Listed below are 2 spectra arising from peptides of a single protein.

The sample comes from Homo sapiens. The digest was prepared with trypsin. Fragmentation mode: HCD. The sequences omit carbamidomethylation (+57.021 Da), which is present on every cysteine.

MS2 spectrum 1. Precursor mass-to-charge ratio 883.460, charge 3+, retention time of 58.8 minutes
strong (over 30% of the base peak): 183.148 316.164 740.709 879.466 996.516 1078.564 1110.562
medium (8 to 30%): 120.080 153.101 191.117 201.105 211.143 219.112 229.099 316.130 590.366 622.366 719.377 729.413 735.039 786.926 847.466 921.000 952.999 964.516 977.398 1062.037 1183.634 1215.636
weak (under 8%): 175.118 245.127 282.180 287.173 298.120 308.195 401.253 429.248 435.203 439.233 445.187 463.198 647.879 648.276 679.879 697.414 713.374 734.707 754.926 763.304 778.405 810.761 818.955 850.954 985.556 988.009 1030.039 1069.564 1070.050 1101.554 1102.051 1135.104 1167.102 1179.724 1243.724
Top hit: AFPLPMSFGQDVDAAVGAALVM[Oxidation]LRR [0.99]
Peak identities:
1110.562: y21++
1078.564: y21-CH4SO++
183.148: int PL-CO
316.164: b3+
996.516: y19++
879.466: y17++
211.143: int PL
219.112: b2+
191.117: a2+
201.105: int PM-CO
952.999: y18++
964.516: y19-CH4SO++
229.099: int PM
120.080: imm. F
622.366: y12++
729.413: y14++
316.130: int PMS
1062.037: y20++
847.466: y17-CH4SO++
786.926: y15++
1215.636: y23++
921.000: y18-CH4SO++
590.366: y12-CH4SO++
1183.634: y23-CH4SO++
697.414: y14-CH4SO++
401.253: a4+
429.248: b4+
175.118: y1+
1243.724: y12+
850.954: y16++
1030.039: y20-CH4SO++
1102.051: y21-NH3++
1167.102: y22++
679.879: y13++
1179.724: y12-CH4SO+
1135.104: y22-CH4SO++
308.195: int PLP
754.926: y15-CH4SO++
778.405: y22+++
298.120: int PMS-H2O
1101.554: y21-H2O++
463.198: int PMSF
439.233: int PLPM
810.761: y23+++
818.955: y16-CH4SO++
988.009: y19-NH3++
648.276: int PMSFGQ
245.127: int FP
985.556: y9-NH3+
647.879: y13-CH4SO++

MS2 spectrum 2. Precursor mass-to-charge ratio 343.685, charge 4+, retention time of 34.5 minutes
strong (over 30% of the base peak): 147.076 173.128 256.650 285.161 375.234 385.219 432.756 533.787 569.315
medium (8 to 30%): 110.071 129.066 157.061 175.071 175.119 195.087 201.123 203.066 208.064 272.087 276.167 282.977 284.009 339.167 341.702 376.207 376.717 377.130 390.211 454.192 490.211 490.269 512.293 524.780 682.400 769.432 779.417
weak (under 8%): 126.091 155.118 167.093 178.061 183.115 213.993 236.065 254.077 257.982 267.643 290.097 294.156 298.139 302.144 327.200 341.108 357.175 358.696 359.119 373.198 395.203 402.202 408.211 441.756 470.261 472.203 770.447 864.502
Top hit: ISSSDLSLGHVTR [0.99]
Peak identities:
569.315: y5+
173.128: a2+
385.219: y7++
285.161: y5++
375.234: y3+
147.076: int SS-CO
432.756: y8-H2O++
533.787: y10-H2O++
256.650: y4++
490.269: y9-H2O++
276.167: y2+
175.071: int SS
201.123: b2+
512.293: y4+
341.702: y6++
175.119: y1+
157.061: int SS-H2O
272.087: int SSD-H2O
682.400: y6+
769.432: y7+
110.071: imm. H
490.211: b5+
195.087: int GH
377.130: int SSSD
203.066: int SD
290.097: int SSD
472.203: b5-H2O+
395.203: int SLGH
357.175: b4-H2O+
864.502: y8-H2O+
183.115: b2-H2O+
167.093: int GH-CO
294.156: int GHV

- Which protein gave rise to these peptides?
  Sedoheptulokinase (SHPK, Q9UHJ6).

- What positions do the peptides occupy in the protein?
  ISSSDLSLGHVTR (388-400), AFPLPMSFGQDVDAAVGAALVMLRR (447-471).

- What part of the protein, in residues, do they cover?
  Coverage 8% (38/478 residues).